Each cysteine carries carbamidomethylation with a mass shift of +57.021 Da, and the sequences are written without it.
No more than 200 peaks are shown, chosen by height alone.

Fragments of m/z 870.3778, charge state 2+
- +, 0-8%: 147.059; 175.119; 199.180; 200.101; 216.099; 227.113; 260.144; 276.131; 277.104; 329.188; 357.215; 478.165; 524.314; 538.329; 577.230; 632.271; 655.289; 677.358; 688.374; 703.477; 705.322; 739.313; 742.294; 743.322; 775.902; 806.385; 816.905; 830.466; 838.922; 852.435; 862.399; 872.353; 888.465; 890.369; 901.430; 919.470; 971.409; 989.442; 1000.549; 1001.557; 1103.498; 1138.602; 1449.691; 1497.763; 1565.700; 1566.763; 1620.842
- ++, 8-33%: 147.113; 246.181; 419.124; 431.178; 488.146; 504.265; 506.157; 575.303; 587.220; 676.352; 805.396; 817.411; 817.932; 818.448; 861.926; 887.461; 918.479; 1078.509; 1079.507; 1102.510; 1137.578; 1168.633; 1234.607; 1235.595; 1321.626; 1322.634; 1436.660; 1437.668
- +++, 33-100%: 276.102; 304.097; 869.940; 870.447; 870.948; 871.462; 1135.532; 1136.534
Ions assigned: 147.11 -> y1 +K; 246.18 -> y2 +V; 504.27 -> y4 +EE; 575.30 -> y5 +A; 676.35 -> y6 +T; 805.40 -> y7 +E; 918.48 -> y8 +L; 1078.51 -> y9 +C; 1135.53 -> y10 +G; 1234.61 -> y11 +V; 1321.63 -> y12 +S; 1436.66 -> y13 +D; 1565.70 -> y14 +E; 304.10 -> b2 +[Carbamyl]-ME; 419.12 -> b3 +D; 506.16 -> b4 +S; 357.22 -> y3-H2O; 488.15 -> b4-H2O; 147.06 -> a1; 276.10 -> a2; 478.17 -> a4; 431.18 -> internal-EDSV; 277.10 -> a2 isotope; 677.36 -> y6 isotope; 1079.51 -> y9 isotope; 1136.53 -> y10 isotope; 1322.63 -> y12 isotope; 1437.67 -> y13 isotope
Candidate sequences:
#1 [Carbamyl]-MEDSVGCLETAEEVK | 0.80

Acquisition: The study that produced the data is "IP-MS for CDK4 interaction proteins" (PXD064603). Material from Homo sapiens was analysed. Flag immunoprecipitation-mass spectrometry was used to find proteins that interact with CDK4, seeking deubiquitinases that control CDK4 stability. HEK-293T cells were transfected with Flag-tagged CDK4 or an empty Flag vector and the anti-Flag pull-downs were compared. The sample: strain: HEK-293T; material: cells; genotype: Flag empty vector; treatment: anti-Flag immunoprecipitation; time: 48 h after transfection; extract: Flag M2-agarose pull-down, SDS-PAGE. Proteins were subjected to digestion with trypsin. Note that the data were acquired on Orbitrap Fusion Lumos with HCD fragmentation.